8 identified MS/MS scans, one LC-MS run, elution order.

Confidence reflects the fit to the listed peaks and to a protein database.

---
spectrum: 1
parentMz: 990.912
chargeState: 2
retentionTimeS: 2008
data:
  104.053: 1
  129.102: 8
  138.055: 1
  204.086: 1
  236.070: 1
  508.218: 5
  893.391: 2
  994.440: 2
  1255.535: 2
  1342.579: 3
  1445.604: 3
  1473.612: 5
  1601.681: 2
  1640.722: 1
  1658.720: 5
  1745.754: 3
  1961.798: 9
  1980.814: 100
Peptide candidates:
  [Acetyl]-ATC[Carbamidomethyl]SRQFTSSSSMKGSC[Carbamidomethyl]G (90%)
Fragment assignments:
- 104.053: immonium M
- 236.070: y2+
- 508.218: y5+
- 893.391: b7+
- 994.440: b8+
- 1255.535: b11+
- 1342.579: b12+
- 1445.604: a13+
- 1473.612: b13+
- 1640.722: b15-H2O+
- 1658.720: b15+
- 1745.754: b16+
- 1980.814: p+

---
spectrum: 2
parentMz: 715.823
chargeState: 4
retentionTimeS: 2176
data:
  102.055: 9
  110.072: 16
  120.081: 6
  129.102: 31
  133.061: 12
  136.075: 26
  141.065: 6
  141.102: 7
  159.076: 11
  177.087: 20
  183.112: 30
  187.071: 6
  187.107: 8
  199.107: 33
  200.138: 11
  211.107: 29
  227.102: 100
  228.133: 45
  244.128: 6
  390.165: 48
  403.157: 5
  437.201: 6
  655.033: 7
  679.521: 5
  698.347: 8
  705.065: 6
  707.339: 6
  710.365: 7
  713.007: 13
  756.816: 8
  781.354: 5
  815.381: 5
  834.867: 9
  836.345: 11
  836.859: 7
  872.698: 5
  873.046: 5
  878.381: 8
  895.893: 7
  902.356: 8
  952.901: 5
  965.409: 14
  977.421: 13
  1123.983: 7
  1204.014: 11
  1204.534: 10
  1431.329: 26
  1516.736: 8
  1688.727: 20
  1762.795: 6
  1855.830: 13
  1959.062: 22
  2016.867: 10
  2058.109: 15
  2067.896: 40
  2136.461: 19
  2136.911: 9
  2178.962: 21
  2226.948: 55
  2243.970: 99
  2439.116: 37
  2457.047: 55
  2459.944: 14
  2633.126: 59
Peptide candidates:
  LNPEYPELSEPTHNHHPHNYYNSA (90%)
Fragment assignments:
- 102.055: immonium E
- 110.072: immonium H
- 136.075: immonium Y
- 159.076: y2-H2O+
- 177.087: y2+
- 200.138: a2+
- 211.107: b2-NH3+
- 228.133: b2+
- 390.165: int. PEY
- 437.201: b4-NH3+
- 836.345: y14-NH3++
- 878.381: y22+++
- 952.901: y16++
- 965.409: y8+
- 1204.014: y20++
- 1688.727: y14+
- 2226.948: y19-NH3+
- 2243.970: y19+
- 2633.126: y22+

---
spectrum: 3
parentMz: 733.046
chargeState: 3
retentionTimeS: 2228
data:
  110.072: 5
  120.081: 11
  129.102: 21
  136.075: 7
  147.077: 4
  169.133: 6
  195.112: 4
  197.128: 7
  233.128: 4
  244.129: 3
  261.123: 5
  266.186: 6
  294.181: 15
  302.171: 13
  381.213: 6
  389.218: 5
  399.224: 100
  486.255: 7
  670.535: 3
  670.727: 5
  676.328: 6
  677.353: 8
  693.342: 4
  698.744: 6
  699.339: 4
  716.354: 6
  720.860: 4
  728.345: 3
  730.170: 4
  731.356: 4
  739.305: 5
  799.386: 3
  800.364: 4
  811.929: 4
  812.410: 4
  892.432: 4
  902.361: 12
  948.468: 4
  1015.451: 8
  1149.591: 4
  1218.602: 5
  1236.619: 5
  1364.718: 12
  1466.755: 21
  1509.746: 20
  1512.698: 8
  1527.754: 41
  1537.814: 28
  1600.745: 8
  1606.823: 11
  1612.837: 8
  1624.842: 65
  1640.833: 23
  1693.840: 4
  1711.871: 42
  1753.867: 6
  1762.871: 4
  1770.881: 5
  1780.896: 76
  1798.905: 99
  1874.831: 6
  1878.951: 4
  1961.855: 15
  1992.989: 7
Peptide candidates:
  SSPYKPRPPQGSASSIASPPVS (90%)
Fragment assignments:
- 136.075: immonium Y
- 147.077: a2+
- 169.133: int. PV-CO
- 195.112: int. PP
- 197.128: int. PV
- 233.128: int. PY-CO
- 244.129: a3+
- 261.123: int. PY
- 294.181: int. PPV
- 302.171: y3+
- 381.213: y4-H2O+
- 389.218: int. PYK
- 399.224: y4+
- 486.255: y5+
- 677.353: b13++
- 720.860: b14++
- 812.410: b16-NH3++
- 1509.746: b15-H2O+
- 1527.754: b15+
- 1612.837: a16+
- 1640.833: b16+
- 1711.871: b17+
- 1780.896: b18-H2O+
- 1798.905: b18+

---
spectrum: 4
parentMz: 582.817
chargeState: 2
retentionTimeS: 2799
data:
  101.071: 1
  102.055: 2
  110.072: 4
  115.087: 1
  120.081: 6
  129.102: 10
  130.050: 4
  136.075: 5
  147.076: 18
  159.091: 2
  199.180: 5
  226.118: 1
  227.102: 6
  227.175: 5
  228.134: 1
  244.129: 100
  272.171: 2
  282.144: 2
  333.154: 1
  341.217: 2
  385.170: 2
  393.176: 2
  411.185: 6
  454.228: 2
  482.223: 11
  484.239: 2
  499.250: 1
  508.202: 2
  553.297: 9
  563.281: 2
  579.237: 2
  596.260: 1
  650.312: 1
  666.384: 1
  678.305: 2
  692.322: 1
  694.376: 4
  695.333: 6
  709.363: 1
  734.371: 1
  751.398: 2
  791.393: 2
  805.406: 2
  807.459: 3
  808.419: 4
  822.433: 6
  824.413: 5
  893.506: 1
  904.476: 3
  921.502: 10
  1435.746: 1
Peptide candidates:
  ILNPPSEAVPQ (95%)
Fragment assignments:
- 101.071: immonium Q
- 102.055: immonium E
- 130.050: y1-NH3+
- 147.076: y1+
- 199.180: a2+
- 226.118: y2-H2O+
- 227.102: y2-NH3+
- 227.175: b2+
- 228.134: int. LN
- 244.129: y2+
- 282.144: int. PPS
- 341.217: b3+
- 385.170: int. PSEA
- 411.185: int. PPSE
- 482.223: int. PPSEA
- 484.239: int. PSEAV
- 734.371: b7-NH3+
- 751.398: b7+
- 805.406: b8-NH3+
- 822.433: b8+
- 824.413: y8+
- 893.506: a9+
- 904.476: b9-NH3+
- 921.502: b9+

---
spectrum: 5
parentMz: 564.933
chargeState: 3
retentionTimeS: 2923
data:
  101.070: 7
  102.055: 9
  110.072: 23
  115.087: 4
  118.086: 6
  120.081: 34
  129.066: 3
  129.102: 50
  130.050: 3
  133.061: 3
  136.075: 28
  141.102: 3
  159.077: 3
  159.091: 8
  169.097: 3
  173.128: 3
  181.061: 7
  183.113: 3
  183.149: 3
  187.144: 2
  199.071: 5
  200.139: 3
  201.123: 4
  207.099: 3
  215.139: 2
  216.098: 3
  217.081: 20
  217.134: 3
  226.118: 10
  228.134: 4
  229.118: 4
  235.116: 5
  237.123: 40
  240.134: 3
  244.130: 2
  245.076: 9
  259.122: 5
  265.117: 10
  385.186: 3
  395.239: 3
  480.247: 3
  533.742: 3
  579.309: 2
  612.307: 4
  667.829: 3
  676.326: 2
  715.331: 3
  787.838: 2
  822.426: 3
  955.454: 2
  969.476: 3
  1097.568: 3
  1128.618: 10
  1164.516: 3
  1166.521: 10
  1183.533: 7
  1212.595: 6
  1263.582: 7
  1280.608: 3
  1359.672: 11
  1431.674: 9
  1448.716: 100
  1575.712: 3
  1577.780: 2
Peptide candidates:
  DEPQSQWDKVKDFA (99%)
Fragment assignments:
- 101.070: immonium Q
- 102.055: immonium E
- 120.081: immonium F
- 159.091: immonium W
- 216.098: int. QS
- 217.081: a2+
- 226.118: int. PQ
- 237.123: y2+
- 244.130: int. DK
- 245.076: b2+
- 480.247: y4+
- 579.309: y5+
- 612.307: y10++
- 667.829: y11-NH3++
- 676.326: y11++
- 822.426: y7+
- 1431.674: y12-NH3+
- 1448.716: y12+
- 1577.780: y13+

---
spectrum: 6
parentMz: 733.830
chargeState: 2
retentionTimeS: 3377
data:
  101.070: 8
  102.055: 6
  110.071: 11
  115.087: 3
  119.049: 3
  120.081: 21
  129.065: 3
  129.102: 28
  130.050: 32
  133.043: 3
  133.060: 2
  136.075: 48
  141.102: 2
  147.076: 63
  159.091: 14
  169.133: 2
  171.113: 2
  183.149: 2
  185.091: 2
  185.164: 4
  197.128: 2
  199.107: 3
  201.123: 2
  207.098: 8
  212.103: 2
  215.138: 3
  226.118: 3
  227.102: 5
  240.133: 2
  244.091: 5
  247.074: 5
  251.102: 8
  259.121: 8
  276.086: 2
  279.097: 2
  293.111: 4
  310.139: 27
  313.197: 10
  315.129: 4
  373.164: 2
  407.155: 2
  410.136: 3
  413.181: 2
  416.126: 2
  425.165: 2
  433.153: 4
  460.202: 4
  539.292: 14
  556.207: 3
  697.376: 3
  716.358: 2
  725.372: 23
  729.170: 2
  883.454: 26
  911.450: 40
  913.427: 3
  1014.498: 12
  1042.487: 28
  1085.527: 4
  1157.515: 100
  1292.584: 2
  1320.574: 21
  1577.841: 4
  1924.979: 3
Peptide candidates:
  VGRPEWWMDYQ (99%)
Fragment assignments:
- 101.070: immonium Q
- 102.055: immonium E
- 129.065: y1-H2O+
- 129.102: a2+
- 130.050: y1-NH3+
- 136.075: immonium Y
- 147.076: y1+
- 159.091: immonium W
- 199.107: int. PE-CO
- 227.102: int. PE
- 247.074: int. MD
- 251.102: int. DY-CO
- 279.097: int. DY
- 293.111: y2-NH3+
- 310.139: y2+
- 313.197: b3+
- 373.164: int. WW
- 407.155: y3-H2O+
- 410.136: int. MDY
- 413.181: int. PEW
- 425.165: y3+
- 433.153: int. WMD
- 539.292: b5+
- 556.207: y4+
- 697.376: a6+
- 725.372: b6+
- 883.454: a7+
- 911.450: b7+
- 1014.498: a8+
- 1042.487: b8+
- 1157.515: b9+
- 1292.584: a10+
- 1320.574: b10+

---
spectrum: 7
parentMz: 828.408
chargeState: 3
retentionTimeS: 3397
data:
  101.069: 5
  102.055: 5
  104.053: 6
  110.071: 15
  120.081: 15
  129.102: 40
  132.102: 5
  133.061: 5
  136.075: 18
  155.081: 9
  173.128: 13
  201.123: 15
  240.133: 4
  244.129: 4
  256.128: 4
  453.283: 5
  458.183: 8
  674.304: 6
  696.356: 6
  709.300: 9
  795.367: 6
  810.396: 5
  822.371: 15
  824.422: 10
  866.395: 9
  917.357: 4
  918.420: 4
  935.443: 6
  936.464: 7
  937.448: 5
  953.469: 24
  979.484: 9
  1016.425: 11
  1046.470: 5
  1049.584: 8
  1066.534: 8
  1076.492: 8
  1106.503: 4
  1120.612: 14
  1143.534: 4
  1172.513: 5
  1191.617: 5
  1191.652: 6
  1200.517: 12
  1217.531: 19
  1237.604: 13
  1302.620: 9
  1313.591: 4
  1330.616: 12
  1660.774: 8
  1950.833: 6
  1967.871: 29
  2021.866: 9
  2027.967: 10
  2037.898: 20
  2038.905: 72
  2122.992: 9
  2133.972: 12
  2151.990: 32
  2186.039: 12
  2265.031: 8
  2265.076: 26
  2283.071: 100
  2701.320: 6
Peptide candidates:
  LSPGTSDTKDLMGNIEQNEHAII (90%)
Fragment assignments:
- 101.069: immonium Q
- 102.055: immonium E
- 104.053: immonium M
- 110.071: immonium H
- 132.102: y1+
- 173.128: a2+
- 201.123: b2+
- 256.128: int. PGT
- 453.283: y4+
- 458.183: int. PGTSD
- 696.356: y6+
- 824.422: y7+
- 935.443: y8-H2O+
- 953.469: y8+
- 1066.534: y9+
- 1237.604: y11+
- 2027.967: y18+
- 2186.039: y20+
- 2265.076: y21-H2O+
- 2283.071: y21+

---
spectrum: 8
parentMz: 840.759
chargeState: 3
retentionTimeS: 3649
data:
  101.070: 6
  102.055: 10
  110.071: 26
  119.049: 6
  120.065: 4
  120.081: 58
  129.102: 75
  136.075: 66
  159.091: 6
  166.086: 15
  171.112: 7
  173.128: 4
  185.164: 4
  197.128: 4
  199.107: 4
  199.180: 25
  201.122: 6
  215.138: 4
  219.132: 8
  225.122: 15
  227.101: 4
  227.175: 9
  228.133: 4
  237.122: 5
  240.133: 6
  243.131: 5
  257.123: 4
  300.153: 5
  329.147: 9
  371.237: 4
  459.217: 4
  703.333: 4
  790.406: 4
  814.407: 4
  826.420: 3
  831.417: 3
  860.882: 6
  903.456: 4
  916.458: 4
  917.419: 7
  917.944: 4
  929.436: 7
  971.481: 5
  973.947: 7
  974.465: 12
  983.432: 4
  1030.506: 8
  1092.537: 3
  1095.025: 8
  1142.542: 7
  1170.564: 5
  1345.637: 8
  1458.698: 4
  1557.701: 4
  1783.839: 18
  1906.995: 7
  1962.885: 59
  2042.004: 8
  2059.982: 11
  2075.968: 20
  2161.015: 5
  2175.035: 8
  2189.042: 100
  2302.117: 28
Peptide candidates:
  IIGGTEC[Carbamidomethyl]IPHSRPYMAYLEIVT (90%)
Fragment assignments:
- 102.055: y1-H2O+
- 110.071: immonium H
- 120.065: y1+
- 136.075: immonium Y
- 171.112: int. IG
- 199.180: a2+
- 201.122: y2-H2O+
- 215.138: int. LE-CO
- 219.132: y2+
- 225.122: int. LE-H2O
- 227.175: b2+
- 228.133: int. IGG
- 243.131: int. LE
- 790.406: y13++
- 826.420: b8-H2O+
- 973.947: b17++
- 1030.506: b18++
- 1095.025: b19++
- 1783.839: b16+
- 2042.004: b18-H2O+
- 2059.982: b18+
- 2189.042: b19+
- 2302.117: b20+

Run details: Biological source: Mus musculus. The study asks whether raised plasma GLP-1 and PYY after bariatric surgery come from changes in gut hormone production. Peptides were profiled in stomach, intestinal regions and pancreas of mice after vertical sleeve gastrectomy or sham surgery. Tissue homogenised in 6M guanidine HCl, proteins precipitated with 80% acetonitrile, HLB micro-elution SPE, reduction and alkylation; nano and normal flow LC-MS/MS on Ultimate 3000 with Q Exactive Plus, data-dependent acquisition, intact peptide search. Sample details: extract: 80% acetonitrile supernatant, HLB solid phase extraction, reduced and alkylated peptides. The spectra come from peptides that were not subjected to protease digestion.